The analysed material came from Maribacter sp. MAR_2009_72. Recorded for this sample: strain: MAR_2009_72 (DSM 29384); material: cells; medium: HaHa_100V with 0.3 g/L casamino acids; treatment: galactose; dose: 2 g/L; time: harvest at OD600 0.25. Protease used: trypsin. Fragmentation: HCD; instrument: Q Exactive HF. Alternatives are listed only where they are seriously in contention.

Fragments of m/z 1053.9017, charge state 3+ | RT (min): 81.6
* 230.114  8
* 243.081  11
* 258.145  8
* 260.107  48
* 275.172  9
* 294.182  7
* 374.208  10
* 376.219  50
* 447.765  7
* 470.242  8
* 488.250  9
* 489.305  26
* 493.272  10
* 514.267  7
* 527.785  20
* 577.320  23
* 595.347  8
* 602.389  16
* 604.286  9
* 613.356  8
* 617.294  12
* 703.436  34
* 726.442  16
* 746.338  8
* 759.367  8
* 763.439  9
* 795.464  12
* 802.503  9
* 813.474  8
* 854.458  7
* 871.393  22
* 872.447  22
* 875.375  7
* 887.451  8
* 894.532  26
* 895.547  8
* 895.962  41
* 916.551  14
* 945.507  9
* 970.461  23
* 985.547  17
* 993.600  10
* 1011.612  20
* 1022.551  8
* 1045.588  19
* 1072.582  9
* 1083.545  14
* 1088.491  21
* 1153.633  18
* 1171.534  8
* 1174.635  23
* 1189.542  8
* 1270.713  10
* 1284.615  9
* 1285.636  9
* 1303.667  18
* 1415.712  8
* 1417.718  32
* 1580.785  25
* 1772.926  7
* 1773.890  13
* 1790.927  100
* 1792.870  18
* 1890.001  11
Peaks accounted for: 275.172 = y2 +QK, 376.219 = y3 +T, 489.305 = y4 +L, 602.389 = y5 +L, 703.436 = y6 +T, 802.503 = y7 +V, 916.551 = y8 +N, 1045.588 = y9 +E, 1174.635 = y10 +E, 1303.667 = y11 +E, 1417.718 = y12 +N, 1580.785 = y13 +Y, 1790.927 = y15 +PL, 895.962 = y15++, 1890.001 = y16 +V, 945.507 = y16++, 260.107 = b2 +MQ, 470.242 = b4 +PI, 759.367 = b7 +TTS, 872.447 = b8 +L, 985.547 = b9 +L, 1072.582 = b10 +S, 1270.713 = b12 +VV, 258.145 = y2-NH3, 1772.926 = y15-H2O, 1773.890 = y15-NH3, 887.451 = y15-NH3++, 243.081 = b2-NH3, 854.458 = b8-H2O, 1153.633 = b11-H2O, 230.114 = TQ internal, 374.208 = PLY internal, 488.250 = PLYN internal, 613.356 = PITTSL internal, 617.294 = PLYNE internal, 746.338 = PLYNEE internal
Proposed peptide: MQPITTSLLSVVVPLYNEEENVTLLTQK (confidence 0.99)
Modified residues: none
Theoretical neutral mass: 3158.6785 Da
Error: +1.5 ppm
Intensity explained: 66%
Cleavages seen: 20 of 27
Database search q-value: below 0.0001
Residues whose order the peaks leave open: M1-Q2, P3-I4, T5-S7, P14-L15, Q27-K28